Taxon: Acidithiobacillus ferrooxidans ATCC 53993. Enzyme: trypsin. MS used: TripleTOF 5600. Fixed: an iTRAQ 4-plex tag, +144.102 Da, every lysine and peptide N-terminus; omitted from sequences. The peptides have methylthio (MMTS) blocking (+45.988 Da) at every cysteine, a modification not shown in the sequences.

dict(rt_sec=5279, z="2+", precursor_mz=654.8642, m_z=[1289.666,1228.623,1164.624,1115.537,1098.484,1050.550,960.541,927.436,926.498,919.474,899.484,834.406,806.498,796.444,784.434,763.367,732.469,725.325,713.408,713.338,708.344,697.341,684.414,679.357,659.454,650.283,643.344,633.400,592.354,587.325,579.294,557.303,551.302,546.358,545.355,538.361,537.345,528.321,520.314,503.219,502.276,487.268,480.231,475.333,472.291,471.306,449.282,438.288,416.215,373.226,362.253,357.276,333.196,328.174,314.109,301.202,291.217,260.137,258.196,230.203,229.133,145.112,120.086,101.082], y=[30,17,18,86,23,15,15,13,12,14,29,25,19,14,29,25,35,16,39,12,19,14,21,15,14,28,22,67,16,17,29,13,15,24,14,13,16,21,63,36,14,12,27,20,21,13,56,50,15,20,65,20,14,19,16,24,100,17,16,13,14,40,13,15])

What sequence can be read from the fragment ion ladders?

The precursor at m/z 654.8642, charge 2+, has a neutral mass of 1307.714 Da.

Here is the y series, read from the C-terminus and starting from water plus a proton (19.018):
y1 291.217: +272.199 = K(+144.10)
y2 362.253: +71.036 = A
y3 475.333: +113.080 = L/I
y5 659.454: +184.121 = maybe A + L/I; order not shown
Final y -> MH+: 649.27 = an open gap

b series, N-terminal residue first, counted from a proton (1.007):
b(n) 503.219: +502.212 = an open gap
b(n) 650.283: +147.064 = F
b(n) 763.367: +113.084 = L/I
b(n) 834.406: +71.039 = A
The whole peptide (MH+ - H2O) lies 456.30 above the last b ion, matching an open gap

Sequence with mass gaps: [502.212]FLALAK. Mass does not tell L from I, so L stands for either.

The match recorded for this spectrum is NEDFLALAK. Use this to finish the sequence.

502.212: (itraq4)-NED, 502.215 by calculation
The peptide's calculated mass is 1307.733 Da.

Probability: 99%
Peak labels:
291.22: y1
362.25: y2
475.33: y3
659.45: y5
503.22: b3
650.28: b4
763.37: b5
834.41: b6